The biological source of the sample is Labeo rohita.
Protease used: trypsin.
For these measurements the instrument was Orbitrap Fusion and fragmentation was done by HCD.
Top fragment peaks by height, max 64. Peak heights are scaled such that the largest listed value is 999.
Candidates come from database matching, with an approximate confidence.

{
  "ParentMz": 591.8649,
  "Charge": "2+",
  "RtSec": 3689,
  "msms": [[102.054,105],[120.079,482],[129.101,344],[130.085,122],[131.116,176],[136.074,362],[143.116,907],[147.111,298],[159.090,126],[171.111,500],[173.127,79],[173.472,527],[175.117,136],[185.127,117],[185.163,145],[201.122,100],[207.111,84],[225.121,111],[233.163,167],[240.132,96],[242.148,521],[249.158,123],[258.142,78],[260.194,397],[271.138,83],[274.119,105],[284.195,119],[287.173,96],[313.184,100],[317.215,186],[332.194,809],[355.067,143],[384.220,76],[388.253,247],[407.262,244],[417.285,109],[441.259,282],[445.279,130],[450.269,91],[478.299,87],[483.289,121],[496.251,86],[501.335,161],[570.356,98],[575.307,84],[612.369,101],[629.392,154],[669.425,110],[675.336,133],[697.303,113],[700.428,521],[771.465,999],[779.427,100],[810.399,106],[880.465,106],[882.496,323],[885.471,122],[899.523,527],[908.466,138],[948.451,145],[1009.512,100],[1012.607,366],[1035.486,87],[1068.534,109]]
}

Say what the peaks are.
147.111,y1 +K
260.194,y2 +L
317.215,y3 +G
388.253,y4 +A
501.335,y5 +I
629.392,y6 +Q
700.428,y7 +A
771.465,y8 +A
899.523,y9 +Q
450.269,y9^2+
1012.607,y10 +L
171.111,b2 +AV
284.195,b3 +L
483.289,b5 +QA
129.101,y1-H2O
130.085,y1-NH3
612.369,y6-NH3
882.496,y9-NH3
143.116,a2
185.127,IA internal
242.148,LQ internal
271.138,QAA internal
313.184,LQA internal
384.220,LQAA internal

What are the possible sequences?
AVLQAAQIAGLK
Chance of being right: 99%